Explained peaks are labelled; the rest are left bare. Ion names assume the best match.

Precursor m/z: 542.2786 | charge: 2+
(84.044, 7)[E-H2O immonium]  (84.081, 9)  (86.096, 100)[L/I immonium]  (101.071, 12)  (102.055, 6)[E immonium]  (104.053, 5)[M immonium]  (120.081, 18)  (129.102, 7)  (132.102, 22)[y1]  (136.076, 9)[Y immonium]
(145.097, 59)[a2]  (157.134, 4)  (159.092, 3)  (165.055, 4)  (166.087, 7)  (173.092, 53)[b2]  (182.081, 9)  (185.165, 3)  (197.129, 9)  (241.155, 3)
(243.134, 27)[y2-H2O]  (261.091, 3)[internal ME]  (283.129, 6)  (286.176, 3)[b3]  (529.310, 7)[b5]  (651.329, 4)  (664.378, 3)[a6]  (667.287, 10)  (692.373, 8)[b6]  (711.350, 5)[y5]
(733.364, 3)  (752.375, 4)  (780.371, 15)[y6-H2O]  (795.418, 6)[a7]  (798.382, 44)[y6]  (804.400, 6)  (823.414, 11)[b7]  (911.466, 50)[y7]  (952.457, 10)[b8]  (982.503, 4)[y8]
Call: TAISRYMEL
Estimated confidence: 0.99
Mods: none
Molecular formula: C47H78N12O15S
Explained intensity: 79%
Bond coverage: 8 of 8
Source protein: Transmembrane protein 44 (TMEM44, Q2T9K0)
Observed mass: 1082.543 Da
Stretches of unproven order: none

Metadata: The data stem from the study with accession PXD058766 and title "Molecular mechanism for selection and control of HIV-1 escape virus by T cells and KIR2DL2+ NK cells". Species in the dataset: Homo sapiens and Human immunodeficiency virus 1. Recorded for this sample: strain: CD4.221-C*12:02; material: B lymphoblastoid cells; treatment: HIV-1 NL4-3 PolV472A infection; genotype: virus Pol V472A mutant; time: 3 days post infection; extract: HLA class I peptides (W6/32 immunoprecipitation); fraction: even fraction pool. The samples were not digested with a protease. Spectra from Q Exactive HF.